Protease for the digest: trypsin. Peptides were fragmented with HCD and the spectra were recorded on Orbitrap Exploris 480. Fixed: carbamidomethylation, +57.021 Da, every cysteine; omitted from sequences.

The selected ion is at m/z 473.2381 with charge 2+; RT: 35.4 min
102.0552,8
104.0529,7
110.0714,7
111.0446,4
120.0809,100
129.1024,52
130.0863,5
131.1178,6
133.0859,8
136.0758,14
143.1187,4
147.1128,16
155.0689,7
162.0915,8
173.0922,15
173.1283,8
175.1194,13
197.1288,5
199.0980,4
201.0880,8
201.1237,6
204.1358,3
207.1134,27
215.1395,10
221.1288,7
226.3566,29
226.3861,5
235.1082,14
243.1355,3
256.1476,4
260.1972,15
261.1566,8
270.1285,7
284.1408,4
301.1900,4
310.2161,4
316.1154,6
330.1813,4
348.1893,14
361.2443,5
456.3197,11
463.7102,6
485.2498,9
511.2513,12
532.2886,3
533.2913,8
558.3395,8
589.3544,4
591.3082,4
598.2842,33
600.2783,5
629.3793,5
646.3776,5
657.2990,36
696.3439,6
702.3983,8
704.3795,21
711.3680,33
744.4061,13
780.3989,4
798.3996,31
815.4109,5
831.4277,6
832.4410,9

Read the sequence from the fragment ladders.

With m/z 473.2381 and charge 2+, the precursor has a neutral mass of 944.462 Da.

y ions, from the C-terminus, starting at water plus a proton (19.018):
y1 147.1128: +128.0950 = K
y2 204.1358: +57.0230 = G
y3 261.1566: +57.0208 = G
y5 511.2513: +250.0947 = maybe S + Y; order not shown
y7 711.3680: +200.1167 = maybe L/I + S, or T + V; order not shown
y8 798.3996: +87.0316 = S
From the final y ion to the full peptide (MH+): 147.07 = F

The b series is read from the N-terminus and starts from a proton (1.007):
b2 235.1082: +234.1009 = maybe A + Y, or F + S, or H + P; order not shown
b3 348.1893: +113.0811 = L/I
b5 598.2842: +250.0949 = maybe S + Y; order not shown

The complement of y 511.2513 lies 87.04 from b 348.1893: S
The complement of y 511.2513 lies 163.06 from b 598.2842: Y
The complement of y 261.1566 lies 87.04 from b 598.2842: S

FSLSYSGGK is the matched peptide, and its calculated mass is 944.460 Da. These steps cannot tell L from I.

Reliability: firm, 99%
Assigned peaks: y1 at 147.11, y2 at 204.14, y3 at 261.16, y5 at 511.25, y7 at 711.37, y8 at 798.40, b2 at 235.11, b3 at 348.19, b5 at 598.28, y1-H2O at 129.10, y1-NH3 at 130.09, b3-H2O at 330.18, a2 at 207.11, SL-CO internal at 173.13, SL internal at 201.12, immonium F at 120.08, immonium Y at 136.08